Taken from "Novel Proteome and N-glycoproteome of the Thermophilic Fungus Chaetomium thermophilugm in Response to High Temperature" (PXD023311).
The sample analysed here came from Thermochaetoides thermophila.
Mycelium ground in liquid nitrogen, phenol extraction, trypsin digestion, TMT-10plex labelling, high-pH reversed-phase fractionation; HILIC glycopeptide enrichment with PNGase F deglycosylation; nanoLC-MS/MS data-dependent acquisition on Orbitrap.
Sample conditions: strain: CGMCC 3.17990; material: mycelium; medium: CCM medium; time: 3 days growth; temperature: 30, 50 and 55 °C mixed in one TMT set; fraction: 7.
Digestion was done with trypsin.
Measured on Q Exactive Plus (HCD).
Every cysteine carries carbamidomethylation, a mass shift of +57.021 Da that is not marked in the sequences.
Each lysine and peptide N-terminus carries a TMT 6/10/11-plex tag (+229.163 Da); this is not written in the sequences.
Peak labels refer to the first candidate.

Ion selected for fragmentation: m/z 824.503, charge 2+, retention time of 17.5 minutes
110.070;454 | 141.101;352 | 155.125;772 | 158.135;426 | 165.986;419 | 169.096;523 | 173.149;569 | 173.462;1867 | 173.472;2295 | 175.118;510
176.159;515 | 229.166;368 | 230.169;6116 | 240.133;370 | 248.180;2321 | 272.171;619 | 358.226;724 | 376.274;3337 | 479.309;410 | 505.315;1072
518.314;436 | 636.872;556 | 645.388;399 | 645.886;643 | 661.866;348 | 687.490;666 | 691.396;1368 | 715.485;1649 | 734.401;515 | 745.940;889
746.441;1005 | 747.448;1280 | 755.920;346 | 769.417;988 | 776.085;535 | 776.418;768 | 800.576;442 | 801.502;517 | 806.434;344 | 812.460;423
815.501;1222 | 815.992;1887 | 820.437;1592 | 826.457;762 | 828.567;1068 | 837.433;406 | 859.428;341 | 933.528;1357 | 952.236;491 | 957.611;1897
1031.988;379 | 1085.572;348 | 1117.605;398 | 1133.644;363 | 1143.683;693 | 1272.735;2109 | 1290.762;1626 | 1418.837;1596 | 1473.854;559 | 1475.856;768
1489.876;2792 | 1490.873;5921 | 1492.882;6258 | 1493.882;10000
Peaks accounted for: y1 376.274 | y2 505.315 | y3 691.396 | y4 820.437 | y5 933.528 | y6 1290.762 | y6^2 645.886 | b1 358.226 | b2 715.485 | b3 828.567 | b4 957.611 | b4^2 479.309 | b5 1143.683 | b6 1272.735 | b6^2 636.872 | a2 687.490 | a3 800.576 | prec-18^2 815.501 | prec-17^2 815.992 | whole tag 230.169
Hits:
1) QKIEWEK: 99%
Modifications: only the fixed ones
Chemical formula: C68[13C]12H129N14[15N]3O19
Theoretical neutral mass: 1646.9964 Da
Intensity explained: 37%
Cleavages seen: 6 of 6
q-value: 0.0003
Organism: Chaetomium thermophilum
Observed mass: 1646.991 Da